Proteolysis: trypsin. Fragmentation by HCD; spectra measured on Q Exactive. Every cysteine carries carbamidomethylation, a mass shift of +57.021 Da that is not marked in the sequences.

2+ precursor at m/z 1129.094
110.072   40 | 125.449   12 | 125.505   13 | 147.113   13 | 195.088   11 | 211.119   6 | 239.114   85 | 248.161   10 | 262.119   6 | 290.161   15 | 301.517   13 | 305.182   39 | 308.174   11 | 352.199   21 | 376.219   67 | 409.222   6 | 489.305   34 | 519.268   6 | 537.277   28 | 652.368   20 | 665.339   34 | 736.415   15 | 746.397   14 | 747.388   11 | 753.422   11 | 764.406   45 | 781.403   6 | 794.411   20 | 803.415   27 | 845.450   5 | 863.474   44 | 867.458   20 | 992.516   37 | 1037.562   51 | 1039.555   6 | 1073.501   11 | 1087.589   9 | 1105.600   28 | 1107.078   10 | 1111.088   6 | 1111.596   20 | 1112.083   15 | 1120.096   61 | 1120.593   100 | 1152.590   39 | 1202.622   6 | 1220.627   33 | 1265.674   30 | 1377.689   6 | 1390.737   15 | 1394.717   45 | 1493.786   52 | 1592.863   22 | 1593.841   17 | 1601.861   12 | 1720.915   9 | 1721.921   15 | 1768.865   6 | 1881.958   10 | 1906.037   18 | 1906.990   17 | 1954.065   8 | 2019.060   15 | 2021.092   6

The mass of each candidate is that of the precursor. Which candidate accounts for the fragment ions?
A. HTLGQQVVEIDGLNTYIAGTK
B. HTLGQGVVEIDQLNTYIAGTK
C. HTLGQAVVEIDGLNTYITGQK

Answer: A
b and y ions matched: 29 for A, 18 for B and 9 for C.

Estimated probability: 0.99
Interpreted peaks: 110.072 (immonium H), 147.113 (y1), 211.119 (a2), 239.114 (b2), 248.161 (y2), 305.182 (y3), 352.199 (b3), 376.219 (y4), 409.222 (b4), 489.305 (y5), 519.268 (b5-H2O), 537.277 (b5), 652.368 (y6), 665.339 (b6), 736.415 (a7), 746.397 (b7-H2O), 753.422 (y7), 764.406 (b7), 794.411 (b15-H2O(2+)), 803.415 (b15(2+)), 863.474 (b8), 867.458 (y8), 992.516 (b9), 1037.562 (y10), 1087.589 (b10-H2O), 1105.600 (b10), 1120.096 (p-H2O(2+)), 1120.593 (p-NH3(2+)), 1152.590 (y11), 1202.622 (b11-H2O), 1220.627 (b11), 1265.674 (y12), 1377.689 (y13-NH3), 1390.737 (b13), 1394.717 (y13), 1493.786 (y14), 1592.863 (y15), 1720.915 (y16), 1721.921 (y16 13C), 1881.958 (b17), 2019.060 (y19)